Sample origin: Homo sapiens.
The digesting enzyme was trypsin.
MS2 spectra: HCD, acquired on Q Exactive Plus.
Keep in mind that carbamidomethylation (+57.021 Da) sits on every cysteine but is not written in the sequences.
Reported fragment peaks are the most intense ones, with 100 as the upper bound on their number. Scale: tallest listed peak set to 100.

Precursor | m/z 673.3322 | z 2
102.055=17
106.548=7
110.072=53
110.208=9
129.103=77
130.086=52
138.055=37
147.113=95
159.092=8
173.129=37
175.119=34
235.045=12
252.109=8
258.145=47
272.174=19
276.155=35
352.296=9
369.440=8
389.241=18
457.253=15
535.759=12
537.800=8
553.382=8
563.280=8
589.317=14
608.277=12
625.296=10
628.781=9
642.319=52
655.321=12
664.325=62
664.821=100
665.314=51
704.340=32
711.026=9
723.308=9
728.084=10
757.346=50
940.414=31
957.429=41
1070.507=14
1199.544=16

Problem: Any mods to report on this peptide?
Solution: Reportable modification: yes; deamidation on N6.

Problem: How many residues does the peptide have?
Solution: Number of residues: 11.

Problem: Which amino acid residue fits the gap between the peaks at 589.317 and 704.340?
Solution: Gap 115.023: asparagine (N) with deamidation, residue mass 115.027.

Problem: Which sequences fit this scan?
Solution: QLERDN[Deamidated]AELEK
Certainty: 0.98
Other candidates: -

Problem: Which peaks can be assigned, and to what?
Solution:
- imm(E), 102.055
- y1-H2O, 129.103
- y1-NH3, 130.086
- y1, 147.113
- y2-H2O, 258.145
- y2, 276.155
- y3, 389.241
- b9²⁺, 535.759
- y5, 589.317
- b5-NH3, 625.296
- b5, 642.319
- prec-H2O²⁺, 664.325
- prec-NH3²⁺, 664.821
- y6, 704.340
- b6, 757.346
- b8, 957.429
- b9, 1070.507
- b10, 1199.544